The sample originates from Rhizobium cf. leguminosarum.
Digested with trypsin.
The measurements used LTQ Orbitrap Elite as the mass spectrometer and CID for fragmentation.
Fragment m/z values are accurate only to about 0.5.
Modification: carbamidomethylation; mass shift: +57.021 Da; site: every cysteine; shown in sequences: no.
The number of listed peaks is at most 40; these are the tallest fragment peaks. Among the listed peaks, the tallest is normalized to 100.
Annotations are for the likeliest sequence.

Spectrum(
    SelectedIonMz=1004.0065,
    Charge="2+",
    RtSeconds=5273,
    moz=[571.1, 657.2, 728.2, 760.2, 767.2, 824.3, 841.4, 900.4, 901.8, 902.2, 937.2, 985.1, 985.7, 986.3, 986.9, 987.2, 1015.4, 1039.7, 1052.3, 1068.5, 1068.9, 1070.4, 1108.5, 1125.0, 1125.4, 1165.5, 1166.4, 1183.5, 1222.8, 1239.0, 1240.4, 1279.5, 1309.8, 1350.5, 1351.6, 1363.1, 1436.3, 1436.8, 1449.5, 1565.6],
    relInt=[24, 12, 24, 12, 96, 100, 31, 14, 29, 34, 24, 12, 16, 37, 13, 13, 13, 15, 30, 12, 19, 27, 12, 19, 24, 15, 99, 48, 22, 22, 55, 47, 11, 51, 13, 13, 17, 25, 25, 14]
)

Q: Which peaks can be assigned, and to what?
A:
ion	m/z
y5	571.1
y7 +PV	767.2
y8 +G	824.3
y9 +L	937.2
y10 +D	1052.3
y11 +N	1166.4
y12 +I	1279.5
y13 +A	1350.5
y14 +V	1449.5
b6	657.2
b7 +A	728.2
b8 +I	841.4
b10 +ND	1070.4
b11 +L	1183.5
b12 +G	1240.4
b14 +PV	1436.8
b15 +E	1565.6
b11-18	1165.5
y13 isotope	1351.6

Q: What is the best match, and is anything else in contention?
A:
  TDIEVVAINDLGPVETNAH (near certain, 99%)

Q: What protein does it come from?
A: Glyceraldehyde-3-phosphate dehydrogenase (B5P46_16110, A0A4Q1U0G1, Rhizobium leguminosarum), residues 27 to 45; number of other genes with the same peptide: 6.